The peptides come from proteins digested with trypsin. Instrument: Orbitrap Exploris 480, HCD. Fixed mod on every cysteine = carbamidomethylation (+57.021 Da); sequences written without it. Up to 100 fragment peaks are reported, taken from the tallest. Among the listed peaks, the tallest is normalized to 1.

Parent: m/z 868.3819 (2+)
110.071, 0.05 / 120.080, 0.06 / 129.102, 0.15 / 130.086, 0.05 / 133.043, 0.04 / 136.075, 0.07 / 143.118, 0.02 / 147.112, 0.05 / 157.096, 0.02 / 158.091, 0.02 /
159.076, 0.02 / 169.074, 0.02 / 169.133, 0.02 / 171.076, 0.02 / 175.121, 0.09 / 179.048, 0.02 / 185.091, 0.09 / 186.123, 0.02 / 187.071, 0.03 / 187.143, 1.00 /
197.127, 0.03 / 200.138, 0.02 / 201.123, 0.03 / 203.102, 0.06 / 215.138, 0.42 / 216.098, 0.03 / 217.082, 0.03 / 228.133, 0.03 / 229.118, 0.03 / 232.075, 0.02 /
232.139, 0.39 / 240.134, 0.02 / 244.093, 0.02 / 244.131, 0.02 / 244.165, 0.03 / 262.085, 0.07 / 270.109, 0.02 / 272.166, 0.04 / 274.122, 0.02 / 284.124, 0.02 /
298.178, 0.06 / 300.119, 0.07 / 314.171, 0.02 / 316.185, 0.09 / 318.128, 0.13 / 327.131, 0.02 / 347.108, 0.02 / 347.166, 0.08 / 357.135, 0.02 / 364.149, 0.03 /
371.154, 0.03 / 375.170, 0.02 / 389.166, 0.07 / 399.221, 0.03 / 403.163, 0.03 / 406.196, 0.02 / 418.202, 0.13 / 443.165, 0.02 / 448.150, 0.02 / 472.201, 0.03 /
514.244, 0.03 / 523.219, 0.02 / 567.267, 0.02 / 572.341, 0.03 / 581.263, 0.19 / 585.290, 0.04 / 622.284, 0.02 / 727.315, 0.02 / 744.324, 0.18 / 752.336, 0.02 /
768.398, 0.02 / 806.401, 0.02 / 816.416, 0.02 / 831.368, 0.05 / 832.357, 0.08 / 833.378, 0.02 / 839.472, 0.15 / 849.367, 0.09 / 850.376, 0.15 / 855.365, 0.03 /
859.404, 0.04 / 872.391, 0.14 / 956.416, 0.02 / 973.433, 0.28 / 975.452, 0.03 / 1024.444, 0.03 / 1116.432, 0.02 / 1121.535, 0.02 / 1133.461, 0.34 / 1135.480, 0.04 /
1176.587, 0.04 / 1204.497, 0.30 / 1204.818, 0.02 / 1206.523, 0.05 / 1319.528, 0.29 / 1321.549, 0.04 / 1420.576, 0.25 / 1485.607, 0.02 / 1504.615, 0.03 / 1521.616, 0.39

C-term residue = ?
The residue is arginine (R).

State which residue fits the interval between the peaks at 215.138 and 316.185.
The residue matching the gap of 101.047 is threonine (T), residue mass 101.048.

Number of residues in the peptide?
Residues: 15.

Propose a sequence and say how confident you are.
{"TITTDACTQYYADGR": "99%"}

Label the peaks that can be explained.
133.043: immonium C(cam)
136.075: immonium Y
158.091: y1-NH3
159.076: int. DA-CO
175.121: y1
185.091: int. TT-H2O
187.071: int. DA
187.143: a2
197.127: b2-H2O
203.102: int. TT
215.138: b2
217.082: int. TD
232.075: int. AC
232.139: y2
244.093: int. ADG
262.085: int. CT
298.178: b3-H2O
300.119: int. TTD-H2O
316.185: b3
318.128: int. TTD
327.131: int. YY
347.166: y3
389.166: int. TTDA
399.221: b4-H2O
418.202: y4
448.150: int. TDAC
514.244: b5-H2O
581.263: y5
585.290: b6-H2O
744.324: y6
855.365: y7-NH3
872.391: y7
956.416: y8-NH3
973.433: y8
1116.432: y9-NH3
1133.461: y9
1204.497: y10
1319.528: y11
1420.576: y12
1504.615: b13
1521.616: y13

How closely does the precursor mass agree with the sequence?
m/z calculated: 868.3832. Resulting error: -1.5 ppm.

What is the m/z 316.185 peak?
What appears at m/z 316.185 is b3, namely the first 3 residues (TIT), charge 1+.

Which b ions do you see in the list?
b2, b3 and b13.